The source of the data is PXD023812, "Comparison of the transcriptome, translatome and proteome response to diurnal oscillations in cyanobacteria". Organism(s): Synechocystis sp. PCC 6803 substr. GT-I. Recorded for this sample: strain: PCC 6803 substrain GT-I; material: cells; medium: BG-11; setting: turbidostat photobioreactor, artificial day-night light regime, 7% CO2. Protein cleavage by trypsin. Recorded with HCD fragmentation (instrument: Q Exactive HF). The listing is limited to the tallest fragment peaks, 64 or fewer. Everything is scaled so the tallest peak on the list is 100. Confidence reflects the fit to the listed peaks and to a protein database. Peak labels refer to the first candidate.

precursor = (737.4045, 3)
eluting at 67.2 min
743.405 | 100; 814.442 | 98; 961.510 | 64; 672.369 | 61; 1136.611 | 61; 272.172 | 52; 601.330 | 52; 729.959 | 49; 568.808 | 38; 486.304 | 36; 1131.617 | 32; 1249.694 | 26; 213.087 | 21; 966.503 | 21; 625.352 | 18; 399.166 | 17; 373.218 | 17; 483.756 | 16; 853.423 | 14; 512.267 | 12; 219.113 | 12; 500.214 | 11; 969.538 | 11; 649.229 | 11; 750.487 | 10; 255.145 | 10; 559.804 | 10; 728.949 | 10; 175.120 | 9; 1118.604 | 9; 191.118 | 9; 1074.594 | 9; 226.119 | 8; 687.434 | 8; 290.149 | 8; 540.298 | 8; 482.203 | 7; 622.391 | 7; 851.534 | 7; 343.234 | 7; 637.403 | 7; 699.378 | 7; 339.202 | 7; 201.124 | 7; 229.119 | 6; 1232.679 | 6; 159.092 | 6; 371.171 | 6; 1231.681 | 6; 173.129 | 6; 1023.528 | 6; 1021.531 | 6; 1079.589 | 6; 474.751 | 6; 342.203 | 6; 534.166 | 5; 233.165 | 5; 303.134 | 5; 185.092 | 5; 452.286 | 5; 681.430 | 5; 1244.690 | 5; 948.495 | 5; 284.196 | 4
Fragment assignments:
y1 +R: 175.120
y2 +P: 272.172
y3 +T: 373.218
y4 +L: 486.304
y5 +D: 601.330
y6 +A: 672.369
y7 +A: 743.405
y8 +A: 814.442
y9 +F: 961.510
y10 +L: 1074.594
y11 +G: 1131.617
y12 +L: 1244.690
b2 +(+26)-EG: 213.087
b3 +W: 399.166
b4 +T: 500.214
b7 +KPQ: 853.423
b8 +L: 966.503
b8++: 483.756
b9 +L: 1079.589
b9++: 540.298
b10 +G: 1136.611
b10++: 568.808
b11 +L: 1249.694
b11++: 625.352
y2-NH3: 255.145
b4-H2O: 482.203
b8-H2O: 948.495
b8-H2O++: 474.751
b10-H2O: 1118.604
b10-H2O++: 559.804
b11-H2O: 1231.681
b11-NH3: 1232.679
a2: 185.092
a3: 371.171
internal FA-CO: 191.118
internal DL-CO: 201.124
internal FA: 219.113
internal PQ: 226.119
internal DL: 229.119
internal LLG: 284.196
internal FAA: 290.149
internal PQL: 339.202
internal PQLL: 452.286
internal PQLLGL: 622.391
immonium W: 159.092
Peptide matches:
1. (+26)-EGWTKPQLLGLFAAADLTPR [80%]
Neutral mass: 2209.192 Da